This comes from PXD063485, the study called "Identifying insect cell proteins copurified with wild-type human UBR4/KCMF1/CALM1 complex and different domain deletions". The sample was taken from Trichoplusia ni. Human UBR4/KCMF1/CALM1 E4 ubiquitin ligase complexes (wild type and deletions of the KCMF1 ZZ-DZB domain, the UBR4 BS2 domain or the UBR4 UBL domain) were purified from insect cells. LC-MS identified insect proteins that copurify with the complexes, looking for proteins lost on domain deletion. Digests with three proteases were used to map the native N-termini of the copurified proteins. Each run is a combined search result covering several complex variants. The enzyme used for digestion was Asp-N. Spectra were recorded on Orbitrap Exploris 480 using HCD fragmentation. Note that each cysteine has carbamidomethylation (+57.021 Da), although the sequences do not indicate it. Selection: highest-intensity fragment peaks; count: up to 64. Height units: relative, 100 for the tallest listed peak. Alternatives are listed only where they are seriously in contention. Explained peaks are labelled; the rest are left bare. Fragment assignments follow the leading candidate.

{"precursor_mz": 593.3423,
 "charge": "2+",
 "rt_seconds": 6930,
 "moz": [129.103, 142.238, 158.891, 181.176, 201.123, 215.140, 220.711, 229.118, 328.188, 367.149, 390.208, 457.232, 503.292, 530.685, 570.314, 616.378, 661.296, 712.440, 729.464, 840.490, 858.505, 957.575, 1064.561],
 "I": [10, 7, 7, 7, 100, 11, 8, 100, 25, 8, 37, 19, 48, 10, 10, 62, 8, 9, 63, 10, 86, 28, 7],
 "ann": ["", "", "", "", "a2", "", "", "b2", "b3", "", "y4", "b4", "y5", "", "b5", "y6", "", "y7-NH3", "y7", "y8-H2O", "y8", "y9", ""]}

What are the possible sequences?
DLVELLLSRGA
Est. probability: 99%

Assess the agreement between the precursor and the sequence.
The computed m/z is 593.3455; the error is therefore -5.4 ppm.

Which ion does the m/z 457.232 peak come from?
The ion observed at m/z 457.232 is b4. It represents the first 4 residues (DLVE), charge 1+.

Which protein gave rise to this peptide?
Ankyrin repeat domain-containing protein 17 isoform X1 (LOC113496677, A0A7E5VUF2), residues 1272 to 1282.